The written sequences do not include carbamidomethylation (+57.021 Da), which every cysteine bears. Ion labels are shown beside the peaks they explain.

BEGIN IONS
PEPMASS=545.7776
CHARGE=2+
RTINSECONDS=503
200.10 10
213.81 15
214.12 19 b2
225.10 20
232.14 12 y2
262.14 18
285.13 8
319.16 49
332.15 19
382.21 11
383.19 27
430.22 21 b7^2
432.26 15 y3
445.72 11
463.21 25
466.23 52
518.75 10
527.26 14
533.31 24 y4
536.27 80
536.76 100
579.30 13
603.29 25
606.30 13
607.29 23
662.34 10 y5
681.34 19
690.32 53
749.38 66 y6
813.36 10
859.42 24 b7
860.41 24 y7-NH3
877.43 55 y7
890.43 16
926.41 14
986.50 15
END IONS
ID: NVQSETK[Lactyl]GR
ID confidence: 85%
Modified residues: lactylation on K7 | Elemental formula: C43H75N15O18 | Calculated monoisotopic mass: 1089.5415 Da | Bonds covered: 6 of 8 | From protein: Helicase-like transcription factor (HLTF, Q14527) | Position in protein: 418-426 | Organism: Homo sapiens | Neutral mass: 1089.541 Da

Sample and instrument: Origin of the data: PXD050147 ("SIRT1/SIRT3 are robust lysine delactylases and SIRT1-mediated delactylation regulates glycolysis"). The biological material was derived from Homo sapiens. Experimental condition: strain: HepG2; material: cells; health: hepatoblastoma; genotype: SIRT1 knockout; extract: lysine lactylation peptide enrichment (pan anti-Kla). Digestion of the proteins employed trypsin. Mass spectrometer: Q Exactive HF. Fragmentation method: HCD.